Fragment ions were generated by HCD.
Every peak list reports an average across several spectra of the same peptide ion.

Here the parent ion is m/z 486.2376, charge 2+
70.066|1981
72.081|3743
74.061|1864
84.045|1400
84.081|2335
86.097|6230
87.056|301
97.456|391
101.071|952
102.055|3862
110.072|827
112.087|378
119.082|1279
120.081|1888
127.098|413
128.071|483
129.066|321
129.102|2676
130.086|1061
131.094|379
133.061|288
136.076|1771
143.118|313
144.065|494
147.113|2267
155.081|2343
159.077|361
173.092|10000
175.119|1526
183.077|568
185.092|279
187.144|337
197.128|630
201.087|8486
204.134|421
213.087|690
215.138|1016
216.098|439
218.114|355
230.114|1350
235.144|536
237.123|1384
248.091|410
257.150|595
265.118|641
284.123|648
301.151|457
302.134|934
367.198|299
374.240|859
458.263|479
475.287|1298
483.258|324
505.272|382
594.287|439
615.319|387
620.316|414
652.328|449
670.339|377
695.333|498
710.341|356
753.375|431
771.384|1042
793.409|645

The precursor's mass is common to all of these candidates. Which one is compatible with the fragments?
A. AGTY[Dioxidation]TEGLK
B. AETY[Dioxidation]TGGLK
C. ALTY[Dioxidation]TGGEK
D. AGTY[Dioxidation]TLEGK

Candidate B. Per candidate, the matched b and y ions number 3 for A, 7 for B, 1 for C and 4 for D.

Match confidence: 99%
Ion assignments:
- 147.113: y1
- 374.240: y4
- 475.287: y5
- 670.339: y6
- 771.384: y7
- 201.087: b2
- 302.134: b3
- 129.102: y1-H2O
- 130.086: y1-NH3
- 458.263: y5-NH3
- 652.328: y6-H2O
- 753.375: y7-H2O
- 183.077: b2-H2O
- 284.123: b3-H2O
- 173.092: a2
- 159.077: int TG
- 216.098: int TGG
- 74.061: Imm-T
- 84.045: Imm-E-H2O
- 84.081: Imm-K-NH3
- 86.097: Imm-L/I
- 102.055: Imm-E
- 136.076: Imm-Y